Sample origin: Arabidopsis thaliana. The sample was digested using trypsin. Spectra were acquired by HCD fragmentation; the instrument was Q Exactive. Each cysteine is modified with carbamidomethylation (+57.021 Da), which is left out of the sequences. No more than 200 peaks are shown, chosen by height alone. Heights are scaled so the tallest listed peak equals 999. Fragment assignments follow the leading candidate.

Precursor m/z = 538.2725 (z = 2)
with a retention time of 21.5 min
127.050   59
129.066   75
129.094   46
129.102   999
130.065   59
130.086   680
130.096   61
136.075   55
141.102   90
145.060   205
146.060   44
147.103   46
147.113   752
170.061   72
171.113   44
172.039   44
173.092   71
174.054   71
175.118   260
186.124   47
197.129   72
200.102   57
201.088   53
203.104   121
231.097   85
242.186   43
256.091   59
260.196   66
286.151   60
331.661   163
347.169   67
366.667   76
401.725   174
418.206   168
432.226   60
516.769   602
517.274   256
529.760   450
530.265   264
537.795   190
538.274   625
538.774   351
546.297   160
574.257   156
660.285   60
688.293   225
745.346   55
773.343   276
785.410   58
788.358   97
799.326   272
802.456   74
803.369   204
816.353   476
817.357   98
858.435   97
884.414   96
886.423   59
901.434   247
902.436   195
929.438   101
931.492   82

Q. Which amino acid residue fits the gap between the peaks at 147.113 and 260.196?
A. That is a gap of 113.083, so it matches leucine or isoleucine (L/I) (residue mass 113.084).

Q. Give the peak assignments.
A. 147.113 (y1 +K), 260.196 (y2 +I), 802.456 (y6), 401.725 (y6++), 931.492 (y7 +E), 145.060 (b1 +[+43.0058]-T), 688.293 (b5), 816.353 (b6 +Q), 929.438 (b7 +I), 129.102 (y1-H2O), 130.086 (y1-NH3), 242.186 (y2-H2O), 785.410 (y6-NH3), 256.091 (b2-H2O), 799.326 (b6-NH3), 788.358 (a6), 529.760 (p-NH3++), 538.274 (p++), 286.151 (int. ER), 530.265 (p-NH3++ isotope), 538.774 (p++ isotope), 817.357 (b6 isotope)

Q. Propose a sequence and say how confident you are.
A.
1. [+43.0058]-TEEREQIK - highly likely

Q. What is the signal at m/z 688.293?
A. That's b5 at m/z 688.293, in other words the first 5 residues (TEERE), charge 1+.

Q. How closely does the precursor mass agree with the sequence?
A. We calculate m/z 538.2726, so the error is -0.1 ppm.